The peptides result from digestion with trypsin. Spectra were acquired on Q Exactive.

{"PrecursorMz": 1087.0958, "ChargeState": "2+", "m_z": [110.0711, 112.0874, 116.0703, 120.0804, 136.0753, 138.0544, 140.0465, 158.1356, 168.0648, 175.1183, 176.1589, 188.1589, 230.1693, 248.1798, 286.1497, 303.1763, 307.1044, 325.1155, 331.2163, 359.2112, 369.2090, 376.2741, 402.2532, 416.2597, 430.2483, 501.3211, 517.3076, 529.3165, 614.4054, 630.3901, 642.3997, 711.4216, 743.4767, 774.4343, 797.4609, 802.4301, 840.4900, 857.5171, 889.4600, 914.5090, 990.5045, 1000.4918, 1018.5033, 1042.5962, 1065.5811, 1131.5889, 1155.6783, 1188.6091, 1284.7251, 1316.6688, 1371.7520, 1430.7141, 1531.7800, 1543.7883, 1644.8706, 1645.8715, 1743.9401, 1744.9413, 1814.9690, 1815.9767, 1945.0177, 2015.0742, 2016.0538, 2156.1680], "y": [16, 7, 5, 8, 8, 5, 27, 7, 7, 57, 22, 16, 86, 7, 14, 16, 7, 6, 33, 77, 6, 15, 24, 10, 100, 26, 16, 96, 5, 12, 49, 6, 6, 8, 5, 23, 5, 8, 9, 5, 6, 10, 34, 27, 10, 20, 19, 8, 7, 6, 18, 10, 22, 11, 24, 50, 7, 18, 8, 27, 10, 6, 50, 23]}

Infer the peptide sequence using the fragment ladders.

Precursor: m/z 1087.0958; charge: 2+; neutral mass: 2172.177 Da.

The y-ion series, read from the C-terminus, with a start of 19.018 (water plus a proton):
y1 175.1183: +156.1005 = R
y2 303.1763: +128.0580 = Q
y3 416.2597: +113.0834 = L/I
y4 517.3076: +101.0479 = T
y5 630.3901: +113.0825 = L/I
y6 743.4767: +113.0866 = L/I
y7 857.5171: +114.0404 = N
y9 1042.5962: +185.0791 = a gap, perhaps A + N, or G + Q
y10 1155.6783: +113.0821 = L/I
y11 1284.7251: +129.0468 = E
y12 1371.7520: +87.0269 = S
y13 1531.7800: +160.0280 = C(+57.02)
y14 1644.8706: +113.0906 = L/I
y15 1743.9401: +99.0695 = V
y16 1814.9690: +71.0289 = A
Intact peptide (MH+) less the final y ion: 358.22 = E with the terminal +229.16

We read the b series from the N-terminus, starting from a proton (1.007):
b1 359.2112: +358.2039 = E with the terminal +229.16
b2 430.2483: +71.0371 = A
b3 529.3165: +99.0682 = V
b4 642.3997: +113.0832 = L/I
b5 802.4301: +160.0304 = C(+57.02)
b6 889.4600: +87.0299 = S
b7 1018.5033: +129.0433 = E
b8 1131.5889: +113.0856 = L/I
b9 1188.6091: +57.0202 = G
b10 1316.6688: +128.0597 = Q
b11 1430.7141: +114.0453 = N
b12 1543.7883: +113.0742 = L/I

This spectrum was matched to (+229.16)-EAVLC(+57.02)SEIGQNLLTIQR, which has a computed mass of 2172.178 Da. The steps do not tell L from I, so the letters chosen there are not shown by the ladders.

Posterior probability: 99%
What each peak is:
- Imm-R-NH3, 112.09
- y1, 175.12
- tag ion, 230.17
- y2-NH3, 286.15
- y2, 303.18
- a1, 331.22
- b1, 359.21
- a2, 402.25
- y3, 416.26
- b2, 430.25
- a3, 501.32
- y4, 517.31
- b3, 529.32
- a4, 614.41
- y5, 630.39
- b4, 642.40
- y6, 743.48
- a5, 774.43
- b5, 802.43
- y7-NH3, 840.49
- y7, 857.52
- b6, 889.46
- a7, 990.50
- b7-H2O, 1000.49
- b7, 1018.50
- y9, 1042.60
- b8, 1131.59
- y10, 1155.68
- b9, 1188.61
- y11, 1284.73
- b10, 1316.67
- y12, 1371.75
- b11, 1430.71
- y13, 1531.78
- b12, 1543.79
- y14, 1644.87
- y15, 1743.94
- y16, 1814.97